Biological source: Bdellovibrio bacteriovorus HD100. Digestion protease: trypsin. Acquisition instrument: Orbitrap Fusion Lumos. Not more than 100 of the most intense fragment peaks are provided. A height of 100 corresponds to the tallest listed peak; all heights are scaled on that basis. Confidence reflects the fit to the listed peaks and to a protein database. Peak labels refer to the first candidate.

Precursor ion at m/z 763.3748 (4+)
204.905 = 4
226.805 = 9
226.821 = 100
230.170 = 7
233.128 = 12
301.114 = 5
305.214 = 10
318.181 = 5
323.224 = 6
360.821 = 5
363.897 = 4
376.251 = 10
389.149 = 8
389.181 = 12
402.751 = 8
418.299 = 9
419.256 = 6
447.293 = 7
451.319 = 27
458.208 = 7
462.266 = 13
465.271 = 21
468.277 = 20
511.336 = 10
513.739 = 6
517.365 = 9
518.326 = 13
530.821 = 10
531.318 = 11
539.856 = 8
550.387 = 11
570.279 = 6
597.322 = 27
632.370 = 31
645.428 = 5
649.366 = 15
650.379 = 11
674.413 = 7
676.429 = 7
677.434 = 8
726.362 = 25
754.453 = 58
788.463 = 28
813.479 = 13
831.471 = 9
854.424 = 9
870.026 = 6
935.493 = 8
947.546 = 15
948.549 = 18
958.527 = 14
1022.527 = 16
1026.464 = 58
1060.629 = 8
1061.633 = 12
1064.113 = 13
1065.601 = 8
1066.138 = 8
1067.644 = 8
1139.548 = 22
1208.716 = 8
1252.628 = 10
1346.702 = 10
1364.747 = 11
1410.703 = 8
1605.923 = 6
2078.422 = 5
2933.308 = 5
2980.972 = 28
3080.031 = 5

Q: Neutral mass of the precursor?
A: By the relation M = (m/z − 1.00728) × 4, M is 3049.470 Da.

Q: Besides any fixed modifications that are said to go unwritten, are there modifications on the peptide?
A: Yes; a TMTpro tag on the N-terminus and oxidation on M16.

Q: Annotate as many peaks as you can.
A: 462.266 = y4, 632.370 = y6, 788.463 = y8, 935.493 = y9, 1022.527 = y10, 1410.703 = y13, 468.277 = b1, 597.322 = b2, 726.362 = b3, 854.424 = b4, 1026.464 = b6, 1139.548 = b7, 1252.628 = b8, 958.527 = y10-CH4SO, 1346.702 = y13-CH4SO, 301.114 = internal QGD, 389.149 = internal QME, 389.181 = internal PYQ, 305.214 = whole tag

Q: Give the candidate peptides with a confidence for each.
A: [TMTpro]-YEEQGDLIQMEPYQSM[Oxidation]GVGISVTR
Assignment confidence: very high, 99%
Alternatives: -